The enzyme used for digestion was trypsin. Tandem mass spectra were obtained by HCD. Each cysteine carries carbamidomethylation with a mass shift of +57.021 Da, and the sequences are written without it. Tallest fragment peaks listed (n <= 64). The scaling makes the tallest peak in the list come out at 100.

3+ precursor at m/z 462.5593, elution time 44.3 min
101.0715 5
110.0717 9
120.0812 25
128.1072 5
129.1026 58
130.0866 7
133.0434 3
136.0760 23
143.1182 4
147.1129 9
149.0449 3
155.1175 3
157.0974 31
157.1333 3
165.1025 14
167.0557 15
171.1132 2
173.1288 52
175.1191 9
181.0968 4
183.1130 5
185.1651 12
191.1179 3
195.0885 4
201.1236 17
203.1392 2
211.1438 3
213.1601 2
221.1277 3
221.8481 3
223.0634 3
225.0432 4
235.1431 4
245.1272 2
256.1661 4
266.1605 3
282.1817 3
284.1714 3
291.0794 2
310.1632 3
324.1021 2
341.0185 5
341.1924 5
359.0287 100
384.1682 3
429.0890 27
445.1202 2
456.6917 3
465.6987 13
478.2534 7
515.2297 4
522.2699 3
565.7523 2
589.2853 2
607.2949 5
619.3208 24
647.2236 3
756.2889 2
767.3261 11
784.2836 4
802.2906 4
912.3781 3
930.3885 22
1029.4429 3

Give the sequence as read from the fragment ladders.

Precursor record: m/z 462.5593 | charge 3+ | neutral mass 1384.656 Da.

The y series is read from the C-terminus and starts from water plus a proton (19.018):
y1 147.1129: +128.0951 = K
y2 284.1714: +137.0585 = H
y3 341.1924: +57.0210 = G
y4 478.2534: +137.0610 = H
y5 607.2949: +129.0415 = E
y6 767.3261: +160.0312 = C(+57.02)
y7 930.3885: +163.0624 = Y
End of the y ladder to MH+: 455.27 = an open gap

In the b series, reading runs from the N-terminus and begins at a proton (1.007):
b ion 157.0974: +156.0901 = maybe R, or G + V; order not shown
b ion 256.1661: +99.0687 = V

The complement of y 930.3885 lies 200.12 from b 256.1661: maybe L/I + S, or T + V; order not shown

The steps fix <gap 156.0901>V<gap 200.12>YCEHGHK, where a mass stands for residues that they leave open.

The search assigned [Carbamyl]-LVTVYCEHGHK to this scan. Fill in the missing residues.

- [Carbamyl]-L: calculated 156.090, observed 156.0901
- TV: calculated 200.116, observed 200.12
The peptide's calculated mass is 1384.656 Da.

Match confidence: 0.99
Fragment assignments:
m/z 110.0717: imm H
m/z 129.1026: a(1)
m/z 130.0866: y(1)-NH3
m/z 133.0434: imm C(cam)
m/z 136.0760: imm Y
m/z 147.1129: y(1)
m/z 157.0974: b(1)
m/z 256.1661: b(2)
m/z 266.1605: y(2)-H2O
m/z 284.1714: y(2)
m/z 341.1924: y(3)
m/z 384.1682: y(6)(2+)
m/z 456.6917: y(7)-H2O(2+)
m/z 465.6987: y(7)(2+)
m/z 478.2534: y(4)
m/z 515.2297: y(8)(2+)
m/z 565.7523: y(9)(2+)
m/z 589.2853: y(5)-H2O
m/z 607.2949: y(5)
m/z 767.3261: y(6)
m/z 912.3781: y(7)-H2O
m/z 930.3885: y(7)